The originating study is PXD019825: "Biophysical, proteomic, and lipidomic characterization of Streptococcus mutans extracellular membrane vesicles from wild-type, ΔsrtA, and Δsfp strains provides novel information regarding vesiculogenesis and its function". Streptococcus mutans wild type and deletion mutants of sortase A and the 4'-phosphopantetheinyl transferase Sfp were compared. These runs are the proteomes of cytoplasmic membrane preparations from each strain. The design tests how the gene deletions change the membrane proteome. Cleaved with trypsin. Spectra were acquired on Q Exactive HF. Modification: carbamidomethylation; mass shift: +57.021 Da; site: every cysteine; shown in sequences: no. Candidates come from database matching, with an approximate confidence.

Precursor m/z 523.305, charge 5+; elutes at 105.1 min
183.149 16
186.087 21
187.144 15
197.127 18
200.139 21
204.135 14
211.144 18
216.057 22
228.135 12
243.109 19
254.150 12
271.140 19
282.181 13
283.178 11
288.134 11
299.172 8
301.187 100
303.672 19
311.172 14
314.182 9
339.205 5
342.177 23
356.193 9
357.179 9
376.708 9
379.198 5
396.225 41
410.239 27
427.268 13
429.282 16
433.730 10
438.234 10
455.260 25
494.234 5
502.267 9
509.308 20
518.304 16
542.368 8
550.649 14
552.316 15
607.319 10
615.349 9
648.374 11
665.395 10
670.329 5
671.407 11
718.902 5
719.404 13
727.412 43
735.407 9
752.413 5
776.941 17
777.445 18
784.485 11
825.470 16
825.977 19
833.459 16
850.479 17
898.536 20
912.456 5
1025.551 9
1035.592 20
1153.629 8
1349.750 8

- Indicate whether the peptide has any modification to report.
  None.

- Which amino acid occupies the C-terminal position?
  Lysine, K.

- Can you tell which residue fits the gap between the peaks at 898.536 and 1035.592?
  The interval measures 137.056 and matches histidine (H), residue mass 137.059.

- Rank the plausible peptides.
  VGNALPLANIPVGTFIHNIELKPGK - 0.99

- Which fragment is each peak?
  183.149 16 internal LP-CO
186.087 21 internal NA
187.144 15 n/a
197.127 18 internal PV
200.139 21 internal NI-CO
204.135 14 y2
211.144 18 internal LP
216.057 22 n/a
228.135 12 internal NI
243.109 19 internal GNA
254.150 12 internal PVG
271.140 19 b3
282.181 13 internal ALP
283.178 11 y3-H2O
288.134 11 n/a
299.172 8 internal NAL
301.187 100 y3
303.672 19 n/a
311.172 14 n/a
314.182 9 a4
339.205 5 n/a
342.177 23 b4
356.193 9 internal GNAL
357.179 9 internal NIE
376.708 9 n/a
379.198 5 n/a
396.225 41 internal NALP
410.239 27 n/a
427.268 13 a5
429.282 16 y4
433.730 10 n/a
438.234 10 b5-NH3
455.260 25 b5
494.234 5 internal HNIE
502.267 9 internal PVGTF
509.308 20 internal PLANI
518.304 16 y9++
542.368 8 y5
550.649 14 y15+++
552.316 15 b6
607.319 10 n/a
615.349 9 internal PVGTFI
648.374 11 y11++
665.395 10 b7
670.329 5 n/a
671.407 11 y6
718.902 5 y13-NH3++
719.404 13 b8-NH3
727.412 43 y13++
735.407 9 n/a
752.413 5 n/a
776.941 17 y14++
777.445 18 y14++ M+1
784.485 11 y7
825.470 16 y15++
825.977 19 y15++ M+1
833.459 16 b9-NH3
850.479 17 b9
898.536 20 y8
912.456 5 n/a
1025.551 9 n/a
1035.592 20 y9
1153.629 8 n/a
1349.750 8 n/a

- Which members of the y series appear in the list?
  y2, y3, y4, y5, y6, y7, y8, y9, y11, y13, y14 and y15.

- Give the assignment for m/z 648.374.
  You are looking at y11++ at m/z 648.374, which corresponds to the last 11 residues (FIHNIELKPGK), charge 2+.